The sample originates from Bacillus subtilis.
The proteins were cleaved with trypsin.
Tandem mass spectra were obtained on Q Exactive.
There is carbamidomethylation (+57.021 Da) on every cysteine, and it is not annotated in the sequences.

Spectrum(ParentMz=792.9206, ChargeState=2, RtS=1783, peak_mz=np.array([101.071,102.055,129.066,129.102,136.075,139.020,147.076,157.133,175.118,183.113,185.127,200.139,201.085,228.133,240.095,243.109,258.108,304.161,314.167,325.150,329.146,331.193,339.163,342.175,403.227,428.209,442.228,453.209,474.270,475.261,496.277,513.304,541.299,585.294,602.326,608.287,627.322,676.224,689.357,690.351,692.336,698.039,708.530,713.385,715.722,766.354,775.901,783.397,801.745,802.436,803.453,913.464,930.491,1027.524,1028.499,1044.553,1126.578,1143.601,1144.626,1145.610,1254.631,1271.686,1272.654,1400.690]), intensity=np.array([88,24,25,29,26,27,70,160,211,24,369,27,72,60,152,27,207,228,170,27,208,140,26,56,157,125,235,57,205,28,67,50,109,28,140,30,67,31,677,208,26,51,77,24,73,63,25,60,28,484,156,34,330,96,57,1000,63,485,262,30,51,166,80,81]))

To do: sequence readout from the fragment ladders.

The precursor has m/z 792.9206 and charge 2+, which gives a neutral mass of 1583.827 Da.

y-ion series, C-terminus onward, starting at 19.018 (water plus a proton):
y1 175.118: +156.100 = R
y2 304.161: +129.043 = E
y3 403.227: +99.066 = V
y4 474.270: +71.043 = A
y5 602.326: +128.056 = Q
y6 689.357: +87.031 = S
y7 802.436: +113.079 = L/I
y8 930.491: +128.055 = Q
y9 1044.553: +114.062 = N
y11 1271.686: +227.133 = a gap that fits A + R, or L/I + N, or Q + V (order open)
The whole peptide (MH+) lies 313.15 above the last y ion, matching an unassigned stretch

b ladder as read from the N-terminus, with a proton (1.007) as the base:
b2 185.127: +184.120 = a gap that fits A + L/I (order open)
b3 314.167: +129.040 = E
b4 442.228: +128.061 = Q
b5 541.299: +99.071 = V
b7 783.397: +242.098 = a gap that fits N + Q (order open)

Sequence with mass gaps: <gap 184.120>EQVNQLSQAVER. Any L could be I.

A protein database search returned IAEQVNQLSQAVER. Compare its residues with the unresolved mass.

184.120: IA, 184.121 by calculation
The peptide's calculated mass is 1583.827 Da.

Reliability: 0.99
Annotated peaks:
ion	m/z
y1	175.12
y2	304.16
y3	403.23
y4	474.27
y5	602.33
y6	689.36
y7	802.44
y8	930.49
y9	1044.55
y10	1143.60
y11	1271.69
y12	1400.69
b2	185.13
b3	314.17
b4	442.23
b5	541.30
b7	783.40
y5-NH3	585.29
y8-NH3	913.46
y9-NH3	1027.52
y10-NH3	1126.58
y11-NH3	1254.63
y11-H2O++	627.32
y12-NH3++	692.34
a2	157.13
a5	513.30
int. QV-CO	200.14
int. AE	201.09
int. QV	228.13
int. EQ-H2O	240.10
int. NQ	243.11
int. EQ	258.11
int. AEQ	329.15
int. QVN	342.18
imm. Q	101.07
imm. E	102.06